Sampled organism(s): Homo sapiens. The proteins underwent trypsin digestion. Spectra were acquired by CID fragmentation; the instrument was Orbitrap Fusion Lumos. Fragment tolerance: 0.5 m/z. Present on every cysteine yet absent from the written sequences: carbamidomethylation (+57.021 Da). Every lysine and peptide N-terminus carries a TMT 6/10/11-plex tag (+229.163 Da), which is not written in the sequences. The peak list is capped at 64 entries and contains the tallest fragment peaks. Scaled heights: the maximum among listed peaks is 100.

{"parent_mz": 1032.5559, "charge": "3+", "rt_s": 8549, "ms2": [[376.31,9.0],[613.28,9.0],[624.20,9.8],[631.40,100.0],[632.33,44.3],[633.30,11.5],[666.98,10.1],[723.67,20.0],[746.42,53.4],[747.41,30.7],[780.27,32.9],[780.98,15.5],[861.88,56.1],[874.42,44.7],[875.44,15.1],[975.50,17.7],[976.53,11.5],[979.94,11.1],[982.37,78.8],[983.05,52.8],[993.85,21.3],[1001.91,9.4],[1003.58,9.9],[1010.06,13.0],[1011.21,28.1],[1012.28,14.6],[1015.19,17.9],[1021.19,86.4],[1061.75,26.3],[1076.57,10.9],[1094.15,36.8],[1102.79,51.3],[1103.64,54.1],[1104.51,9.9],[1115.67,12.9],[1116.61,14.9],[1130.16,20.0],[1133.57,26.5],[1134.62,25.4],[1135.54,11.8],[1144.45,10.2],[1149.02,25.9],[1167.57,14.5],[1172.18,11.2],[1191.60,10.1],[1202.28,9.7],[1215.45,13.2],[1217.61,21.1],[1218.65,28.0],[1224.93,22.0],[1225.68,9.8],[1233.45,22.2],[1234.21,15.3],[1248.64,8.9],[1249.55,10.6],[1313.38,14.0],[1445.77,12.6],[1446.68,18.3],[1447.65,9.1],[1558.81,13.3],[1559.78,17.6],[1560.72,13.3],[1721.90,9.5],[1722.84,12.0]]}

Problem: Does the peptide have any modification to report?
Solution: Modifications to report: none.

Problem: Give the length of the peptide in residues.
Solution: Residue count: 25.

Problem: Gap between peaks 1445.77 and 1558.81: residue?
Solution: That is a gap of 113.04, so it matches leucine or isoleucine (L/I) (residue mass 113.08).

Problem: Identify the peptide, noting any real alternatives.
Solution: LNGLSSDSTIDILYQLGTTQDPGTK, 99%

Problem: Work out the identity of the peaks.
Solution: y1 376.31, y4 631.40, y5 746.42, y6 874.42, y7 975.50, y8 1076.57, y9 1133.57, y20²⁺ 1191.60, b8 1003.58, b10 1217.61, b11²⁺ 666.98, b12 1445.77, b12²⁺ 723.67, b13 1558.81, b13²⁺ 780.27, b14 1721.90, b14²⁺ 861.88, b16²⁺ 982.37, b21²⁺ 1233.45, y4-H2O 613.28, y9-NH3 1116.61, b19-H2O²⁺ 1102.79, y4 13C 632.33, y5 13C 747.41, y6 13C 875.44, y7 13C 976.53, b14 13C 1722.84

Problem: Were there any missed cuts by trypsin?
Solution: There are none.

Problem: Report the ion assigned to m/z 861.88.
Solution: m/z 861.88, ion b14²⁺, the first 14 residues (LNGLSSDSTIDILY), charge 2+.

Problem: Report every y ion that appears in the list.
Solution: y1, y4, y5, y6, y7, y8, y9 and y20.

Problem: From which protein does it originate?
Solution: Dual E2 ubiquitin-conjugating enzyme/E3 ubiquitin-protein ligase BIRC6 (BIRC6, Q9NR09), residues 3423 to 3447.